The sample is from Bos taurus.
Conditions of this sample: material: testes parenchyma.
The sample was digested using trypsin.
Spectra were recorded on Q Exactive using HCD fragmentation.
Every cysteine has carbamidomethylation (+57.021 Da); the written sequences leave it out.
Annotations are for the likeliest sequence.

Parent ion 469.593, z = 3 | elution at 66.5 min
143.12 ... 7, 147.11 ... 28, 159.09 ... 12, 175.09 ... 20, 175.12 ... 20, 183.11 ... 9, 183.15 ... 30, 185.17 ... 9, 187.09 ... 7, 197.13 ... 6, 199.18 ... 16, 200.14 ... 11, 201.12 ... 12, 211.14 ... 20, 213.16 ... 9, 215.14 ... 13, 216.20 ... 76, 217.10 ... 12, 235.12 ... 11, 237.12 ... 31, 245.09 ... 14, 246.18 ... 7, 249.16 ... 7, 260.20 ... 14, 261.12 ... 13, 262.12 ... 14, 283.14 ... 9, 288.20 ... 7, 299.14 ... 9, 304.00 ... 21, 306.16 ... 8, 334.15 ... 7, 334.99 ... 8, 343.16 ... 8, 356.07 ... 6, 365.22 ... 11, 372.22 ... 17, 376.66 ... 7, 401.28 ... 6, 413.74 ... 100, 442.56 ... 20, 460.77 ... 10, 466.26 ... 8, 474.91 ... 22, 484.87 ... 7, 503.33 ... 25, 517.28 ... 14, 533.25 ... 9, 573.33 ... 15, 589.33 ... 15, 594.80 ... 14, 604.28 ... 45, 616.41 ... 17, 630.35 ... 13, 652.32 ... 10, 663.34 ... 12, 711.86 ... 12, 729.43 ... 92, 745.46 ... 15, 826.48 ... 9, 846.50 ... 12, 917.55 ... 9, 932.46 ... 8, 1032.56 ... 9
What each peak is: 147.11: y1 +K, 503.33: y4 +SIR, 616.41: y5 +L, 745.46: y6 +E, 846.50: y7 +T, 917.55: y8 +A, 1032.56: y9 +D, 573.33: y10^2 +L, 630.35: y11^2 +N, 262.12: b2 +FN, 200.14: y3-NH3^2, 245.09: b2-NH3
Proposed peptides:
1) FNLDATELSIRK: very high, 99%
Modifications: none
Calculated monoisotopic mass: 1405.7565 Da
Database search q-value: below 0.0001
Protein: STX6 protein (STX6, A2VE18)
Protein's organism: Bos taurus
Neutral mass: 1405.757 Da
Order not shown by the fragments: S9-R11